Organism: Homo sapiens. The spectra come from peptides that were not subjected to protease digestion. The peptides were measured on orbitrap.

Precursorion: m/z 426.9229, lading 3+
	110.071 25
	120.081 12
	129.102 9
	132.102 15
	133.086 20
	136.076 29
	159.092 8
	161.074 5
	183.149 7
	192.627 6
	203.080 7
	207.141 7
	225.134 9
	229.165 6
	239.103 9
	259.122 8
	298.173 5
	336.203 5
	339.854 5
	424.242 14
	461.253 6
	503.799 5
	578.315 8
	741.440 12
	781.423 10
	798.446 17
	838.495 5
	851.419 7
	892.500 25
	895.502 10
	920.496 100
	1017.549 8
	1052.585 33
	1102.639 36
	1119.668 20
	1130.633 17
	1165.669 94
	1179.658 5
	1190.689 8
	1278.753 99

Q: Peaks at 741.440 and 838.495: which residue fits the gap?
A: The difference is 97.055, which corresponds to proline (P), residue mass 97.053.

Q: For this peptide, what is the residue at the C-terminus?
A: Leucine or isoleucine, L/I.

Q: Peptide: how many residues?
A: Its length is 11 residues.

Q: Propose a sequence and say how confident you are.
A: ARRGPGWRPLL
Est. probability: 0.99

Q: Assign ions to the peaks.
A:
y1	132.10
y6	741.44
y7	838.50
b3^2	192.63
b6^2	298.17
b7	781.42
y10-NH3	1190.69
b4-NH3	424.24
b6-NH3	578.32
b8-NH3	920.50
b9-NH3	1017.55
b10-NH3	1130.63
prec	1278.75
imm. W	159.09

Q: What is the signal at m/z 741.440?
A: The peak at m/z 741.440 belongs to y6, i.e. the last 6 residues (GWRPLL), charge 1+.

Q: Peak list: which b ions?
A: b3, b6 and b7.